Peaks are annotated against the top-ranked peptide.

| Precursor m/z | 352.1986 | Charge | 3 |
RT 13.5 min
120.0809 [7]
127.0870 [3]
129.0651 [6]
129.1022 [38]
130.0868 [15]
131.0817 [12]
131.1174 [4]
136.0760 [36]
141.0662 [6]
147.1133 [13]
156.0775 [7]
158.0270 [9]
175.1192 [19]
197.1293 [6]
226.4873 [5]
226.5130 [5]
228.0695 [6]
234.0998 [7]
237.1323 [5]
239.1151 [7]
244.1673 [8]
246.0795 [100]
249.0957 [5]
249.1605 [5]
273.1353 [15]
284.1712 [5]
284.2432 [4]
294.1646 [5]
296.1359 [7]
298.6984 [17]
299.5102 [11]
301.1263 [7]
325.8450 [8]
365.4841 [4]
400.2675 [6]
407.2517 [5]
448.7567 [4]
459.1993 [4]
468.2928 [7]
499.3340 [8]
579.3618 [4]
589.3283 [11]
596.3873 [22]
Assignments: {"y1-18": 129.1022, "Imm-Y": 136.0760, "y5": 596.3873, "y5^2": 298.6984, "y1-17": 130.0868, "y1": 147.1133, "a2": 131.0817, "y7^3": 299.5102, "y4": 499.3340, "y2": 244.1673, "b3": 296.1359, "b2-18": 141.0662, "y3": 400.2675, "y5-17": 579.3618, "y7^2": 448.7567, "b4": 459.1993}
Candidate sequences:
* GTHYPVRPK: near certain
PTMs: none
Monoisotopic mass: 1053.5720 Da
Mass error: +1.9 ppm
Intensity explained: 43%
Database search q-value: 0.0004
Protein match: Tyrosine--tRNA ligase (TYS1, A0ABP0ALZ6)
Neutral mass: 1053.574 Da

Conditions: In terms of species, the sample is from Sporothrix sp. Cleaved with trypsin. Note that the data were acquired on Orbitrap Exploris 480 with HCD fragmentation.